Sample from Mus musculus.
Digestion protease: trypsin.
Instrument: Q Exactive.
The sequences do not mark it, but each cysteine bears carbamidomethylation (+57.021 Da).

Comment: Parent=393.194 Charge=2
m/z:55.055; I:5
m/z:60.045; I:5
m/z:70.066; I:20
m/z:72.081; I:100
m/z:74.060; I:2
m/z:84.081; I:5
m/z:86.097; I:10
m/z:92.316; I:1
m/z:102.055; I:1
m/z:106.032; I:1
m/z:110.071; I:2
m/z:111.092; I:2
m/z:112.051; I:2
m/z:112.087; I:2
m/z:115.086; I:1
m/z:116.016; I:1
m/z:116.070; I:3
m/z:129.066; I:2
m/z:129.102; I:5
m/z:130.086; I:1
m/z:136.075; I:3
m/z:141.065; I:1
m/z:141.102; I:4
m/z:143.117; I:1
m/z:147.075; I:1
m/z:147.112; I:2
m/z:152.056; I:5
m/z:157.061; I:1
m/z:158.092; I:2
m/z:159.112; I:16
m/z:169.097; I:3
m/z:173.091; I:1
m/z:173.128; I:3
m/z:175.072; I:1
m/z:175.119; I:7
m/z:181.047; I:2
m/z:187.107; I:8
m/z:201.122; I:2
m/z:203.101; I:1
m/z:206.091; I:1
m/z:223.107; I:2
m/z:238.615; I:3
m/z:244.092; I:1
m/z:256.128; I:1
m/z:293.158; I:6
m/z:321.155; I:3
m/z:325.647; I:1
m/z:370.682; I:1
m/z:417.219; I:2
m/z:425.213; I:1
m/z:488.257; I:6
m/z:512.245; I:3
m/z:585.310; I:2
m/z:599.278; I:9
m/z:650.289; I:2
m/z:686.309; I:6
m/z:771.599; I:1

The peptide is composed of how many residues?
Length: 7 residues.

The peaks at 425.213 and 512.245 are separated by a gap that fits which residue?
It works out to 87.032, which fits serine (S) (residue mass 87.032).

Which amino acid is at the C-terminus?
R, arginine.

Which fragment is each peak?
72.081	imm. V
159.112	a2
599.278	y5
187.107	b2
175.119	y1
686.309	y6
60.045	imm. S
136.075	imm. Y
169.097	b2-H2O
512.245	y4
321.155	y2-NH3
158.092	y1-NH3
112.087	imm. R-NH3
256.128	b3-H2O
157.061	SS-H2O internal
425.213	y3
147.075	SS-CO internal
175.072	SS internal

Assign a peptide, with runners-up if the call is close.
VSSSSYR [highly likely, 95%]

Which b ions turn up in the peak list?
b2.